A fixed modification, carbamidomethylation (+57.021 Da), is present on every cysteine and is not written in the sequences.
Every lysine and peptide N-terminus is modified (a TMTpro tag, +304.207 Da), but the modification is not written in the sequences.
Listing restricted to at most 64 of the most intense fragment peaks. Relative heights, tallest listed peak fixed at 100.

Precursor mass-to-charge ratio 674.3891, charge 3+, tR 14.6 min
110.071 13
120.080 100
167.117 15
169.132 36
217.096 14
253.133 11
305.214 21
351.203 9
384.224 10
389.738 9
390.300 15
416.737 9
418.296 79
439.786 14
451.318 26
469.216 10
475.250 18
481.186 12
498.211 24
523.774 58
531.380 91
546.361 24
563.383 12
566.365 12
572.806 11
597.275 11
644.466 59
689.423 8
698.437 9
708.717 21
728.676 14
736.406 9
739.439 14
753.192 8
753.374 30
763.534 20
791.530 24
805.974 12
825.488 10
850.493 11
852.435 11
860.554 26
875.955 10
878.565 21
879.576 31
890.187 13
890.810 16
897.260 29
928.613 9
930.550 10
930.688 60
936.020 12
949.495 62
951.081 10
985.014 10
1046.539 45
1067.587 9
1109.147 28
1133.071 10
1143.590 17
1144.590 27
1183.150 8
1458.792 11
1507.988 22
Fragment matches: 120.080 Imm-F, 531.380 b2, 418.296 b1, 949.495 y8, 644.466 b3, 523.774 y9²⁺, 1046.539 y9, 753.374 y6, 860.554 b5-H2O, 498.211 y3, 791.530 b4, 878.565 b5, 305.214 whole tag, 763.534 a4, 475.250 y8²⁺, 1143.590 y10, 390.300 a1, 481.186 y3-NH3, 597.275 y4, 852.435 y7, 351.203 internal PPVG
Leading candidate: ILIFSPPPVGVVCYR (99%)
Mods: only the fixed ones | Elemental formula: C90[13C]7H154N20[15N]2O22S | Mass error: -2.5 ppm | Share of listed intensity explained: 53% | Bond coverage: 11 of 14 | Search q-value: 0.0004 | From protein: DENN domain-containing protein 11 (DENND11, A4D1U4) | Taxon: Homo sapiens | Residues the ladder does not order: G10-V11, C13-R15

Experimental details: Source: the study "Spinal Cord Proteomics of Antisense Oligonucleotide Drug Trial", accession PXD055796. The sample originates from Homo sapiens. Sample details: run type: fraction series; material: spinal cord tissue; extract: high-pH reversed-phase peptide fraction; fraction: 57. Digestion protease: trypsin. Instrument used: Orbitrap Astral. Fragmentation used: HCD.